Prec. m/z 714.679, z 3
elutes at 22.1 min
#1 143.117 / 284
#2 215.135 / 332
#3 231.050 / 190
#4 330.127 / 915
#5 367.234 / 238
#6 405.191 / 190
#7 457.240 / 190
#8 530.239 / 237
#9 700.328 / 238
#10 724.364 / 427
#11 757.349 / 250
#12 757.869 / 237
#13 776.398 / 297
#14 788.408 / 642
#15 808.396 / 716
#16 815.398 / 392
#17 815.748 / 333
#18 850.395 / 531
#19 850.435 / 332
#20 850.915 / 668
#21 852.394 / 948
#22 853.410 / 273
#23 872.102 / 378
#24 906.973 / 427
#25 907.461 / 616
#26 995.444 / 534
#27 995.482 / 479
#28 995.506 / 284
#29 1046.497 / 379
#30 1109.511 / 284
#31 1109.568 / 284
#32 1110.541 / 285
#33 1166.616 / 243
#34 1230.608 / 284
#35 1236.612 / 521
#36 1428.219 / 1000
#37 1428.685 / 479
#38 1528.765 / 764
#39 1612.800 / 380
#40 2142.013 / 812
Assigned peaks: {"330.13": "b3", "530.24": "b5", "700.33": "y12^2", "724.36": "y5", "757.35": "y13^2", "906.97": "y16^2", "995.48": "y8", "1236.61": "y11", "1612.80": "y14", "2142.01": "prec"}
Candidate peptides:
- DDVLSVNYAGLPSSPWHER: 0.90
Mods: none | Calculated mass: 2141.0178 Da | Explained intensity: 27% | Neutral mass: 2141.015 Da

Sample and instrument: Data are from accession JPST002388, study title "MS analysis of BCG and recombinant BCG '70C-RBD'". Sample details: organism: Mycobacterium bovis BCG; medium: Sauton medium; extract: SDS-PAGE gel band, in-gel trypsin digest. The proteins were cleaved with trypsin. MS instrument: TripleTOF 5600.